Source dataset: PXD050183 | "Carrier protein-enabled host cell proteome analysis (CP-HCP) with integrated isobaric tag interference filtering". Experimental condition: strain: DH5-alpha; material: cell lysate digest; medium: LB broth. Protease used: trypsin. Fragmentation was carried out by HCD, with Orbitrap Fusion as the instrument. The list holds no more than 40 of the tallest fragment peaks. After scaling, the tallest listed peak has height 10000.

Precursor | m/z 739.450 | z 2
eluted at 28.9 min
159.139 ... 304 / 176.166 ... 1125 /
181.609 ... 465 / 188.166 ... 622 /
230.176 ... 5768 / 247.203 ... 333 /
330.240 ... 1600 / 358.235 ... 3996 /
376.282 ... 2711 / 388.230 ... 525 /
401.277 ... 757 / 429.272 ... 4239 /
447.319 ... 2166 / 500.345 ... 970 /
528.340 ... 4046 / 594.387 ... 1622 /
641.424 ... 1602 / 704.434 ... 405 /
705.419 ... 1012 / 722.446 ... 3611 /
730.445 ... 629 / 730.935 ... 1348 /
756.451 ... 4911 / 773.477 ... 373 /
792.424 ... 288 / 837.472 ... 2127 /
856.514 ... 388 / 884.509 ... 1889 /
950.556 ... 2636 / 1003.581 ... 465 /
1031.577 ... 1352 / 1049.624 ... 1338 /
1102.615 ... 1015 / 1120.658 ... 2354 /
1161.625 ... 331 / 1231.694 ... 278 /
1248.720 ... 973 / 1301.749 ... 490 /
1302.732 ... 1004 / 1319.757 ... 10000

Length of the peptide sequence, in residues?
Length: 9 residues.

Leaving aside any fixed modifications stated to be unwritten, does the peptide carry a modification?
Yes, report a TMT 6/10/11-plex tag on the N-terminus and a TMT 6/10/11-plex tag on K9.

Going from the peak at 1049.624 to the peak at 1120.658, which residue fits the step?
A gap of 71.034 fits alanine (A), residue mass 71.037.

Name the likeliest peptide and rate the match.
[+229.1629]-QAVLDQFAK[+229.1629] (confidence 99%)

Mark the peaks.
330.240 [a1] | 358.235 [b1] | 376.282 [y1] | 401.277 [a2] | 429.272 [b2] | 447.319 [y2] | 500.345 [a3] | 528.340 [b3] | 594.387 [y3] | 641.424 [b4] | 704.434 [y4-18] | 705.419 [y4-17] | 722.446 [y4] | 730.445 [p-18^2] | 730.935 [p-17^2] | 756.451 [b5] | 837.472 [y5] | 856.514 [a6] | 884.509 [b6] | 950.556 [y6] | 1003.581 [a7] | 1031.577 [b7] | 1049.624 [y7] | 1102.615 [b8] | 1120.658 [y8]

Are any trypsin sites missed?
None.

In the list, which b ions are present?
b1, b2, b3, b4, b5, b6, b7 and b8.

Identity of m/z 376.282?
m/z 376.282 is identified as y1, representing the last residue (K), charge 1+.